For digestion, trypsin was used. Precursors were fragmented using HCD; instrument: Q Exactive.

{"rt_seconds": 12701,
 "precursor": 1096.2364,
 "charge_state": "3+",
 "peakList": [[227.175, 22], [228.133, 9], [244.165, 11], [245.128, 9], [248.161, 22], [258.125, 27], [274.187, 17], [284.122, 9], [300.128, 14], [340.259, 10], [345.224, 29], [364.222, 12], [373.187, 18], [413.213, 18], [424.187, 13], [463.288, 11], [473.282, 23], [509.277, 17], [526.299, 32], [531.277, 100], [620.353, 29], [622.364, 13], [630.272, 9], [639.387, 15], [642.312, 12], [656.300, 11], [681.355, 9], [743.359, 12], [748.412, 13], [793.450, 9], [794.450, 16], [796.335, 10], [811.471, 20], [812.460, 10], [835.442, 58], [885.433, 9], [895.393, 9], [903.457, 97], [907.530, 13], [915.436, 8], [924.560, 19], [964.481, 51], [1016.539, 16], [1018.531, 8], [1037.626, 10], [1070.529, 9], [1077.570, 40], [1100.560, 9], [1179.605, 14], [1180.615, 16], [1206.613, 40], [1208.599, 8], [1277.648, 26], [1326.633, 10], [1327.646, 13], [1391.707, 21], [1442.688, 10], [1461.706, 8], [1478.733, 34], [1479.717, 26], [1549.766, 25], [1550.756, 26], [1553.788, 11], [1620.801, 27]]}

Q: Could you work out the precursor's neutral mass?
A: Taking the proton mass 1.00728 off the m/z and then multiplying by 3 gives 3285.687 Da.

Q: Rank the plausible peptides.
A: LINNAITALLSQEGDIAASNAELESQFQAVR (confidence 0.99)

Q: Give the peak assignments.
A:
274.187 y2
345.224 y3
473.282 y4
620.353 y5
748.412 y6
835.442 y7
964.481 y8
1077.570 y9
1206.613 y10
1277.648 y11
1391.707 y12
1478.733 y13
1549.766 y14
1620.801 y15
227.175 b2
526.299 b5
639.387 b6
811.471 b8
924.560 b9
1037.626 b10
1461.706 y13-NH3
509.277 b5-NH3
622.364 b6-NH3
793.450 b8-H2O
794.450 b8-NH3
907.530 b9-NH3
228.133 int(IN)
300.128 int(NNA)
413.213 int(INNA)
1550.756 y14 M+1

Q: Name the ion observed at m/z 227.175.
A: m/z 227.175 = b2; the first 2 residues (LI), charge 1+.

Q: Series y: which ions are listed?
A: y2, y3, y4, y5, y6, y7, y8, y9, y10, y11, y12, y13, y14 and y15.